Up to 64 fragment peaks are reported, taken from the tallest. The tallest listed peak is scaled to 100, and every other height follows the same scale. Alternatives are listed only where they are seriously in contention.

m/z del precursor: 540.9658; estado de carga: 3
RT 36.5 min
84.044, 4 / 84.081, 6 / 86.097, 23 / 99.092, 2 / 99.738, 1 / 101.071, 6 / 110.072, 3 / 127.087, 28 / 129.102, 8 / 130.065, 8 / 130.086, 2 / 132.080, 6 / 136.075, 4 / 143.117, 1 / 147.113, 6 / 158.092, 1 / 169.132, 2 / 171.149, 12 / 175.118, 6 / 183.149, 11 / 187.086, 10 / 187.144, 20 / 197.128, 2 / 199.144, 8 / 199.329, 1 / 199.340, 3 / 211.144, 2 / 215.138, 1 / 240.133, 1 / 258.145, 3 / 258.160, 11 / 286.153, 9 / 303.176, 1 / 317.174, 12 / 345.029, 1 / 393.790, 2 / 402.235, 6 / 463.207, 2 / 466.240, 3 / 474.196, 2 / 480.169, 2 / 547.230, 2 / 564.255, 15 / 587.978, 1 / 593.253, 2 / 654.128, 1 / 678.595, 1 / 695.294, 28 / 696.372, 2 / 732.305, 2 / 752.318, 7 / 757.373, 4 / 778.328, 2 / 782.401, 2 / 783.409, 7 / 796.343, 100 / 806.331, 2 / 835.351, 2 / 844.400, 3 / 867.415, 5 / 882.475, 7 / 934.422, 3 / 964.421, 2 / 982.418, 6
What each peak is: 84.04 -> immonium E-H2O; 84.08 -> immonium K-NH3; 86.10 -> immonium L/I; 129.10 -> y1-H2O; 130.09 -> y1-NH3; 147.11 -> y1; 169.13 -> a2; 197.13 -> b2; 402.24 -> y4; 757.37 -> y7; 844.40 -> y8
ID: VPIPIKESPEEPSAK (prob. 90%)
Modifications: none
Molecular formula: C73H121N17O24
Theoretical neutral mass: 1619.8770 Da
Precursor mass error: -0.9 ppm
Explained intensity: 14%
Bond coverage: 5 of 14
Organism: Schistosoma mansoni
Neutral mass: 1619.876 Da
Probable co-eluting peptide: VWTMTC[+57.0215]QR (2+, m/z 541.25): 175.12 -> y1; 286.15 -> b2; 303.18 -> y2; 463.21 -> y3; 564.26 -> y4; 695.29 -> y5; 796.34 -> y6; 982.42 -> y7

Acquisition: The sample under study is from Schistosoma mansoni. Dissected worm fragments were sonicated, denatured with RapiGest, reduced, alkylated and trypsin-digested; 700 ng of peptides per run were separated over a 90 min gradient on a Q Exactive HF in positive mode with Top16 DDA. Sample details: material: esophageal fragment of adult worm; time: adult, 45 days after mouse infection. Proteins were digested with trypsin. The instrument was Q Exactive HF.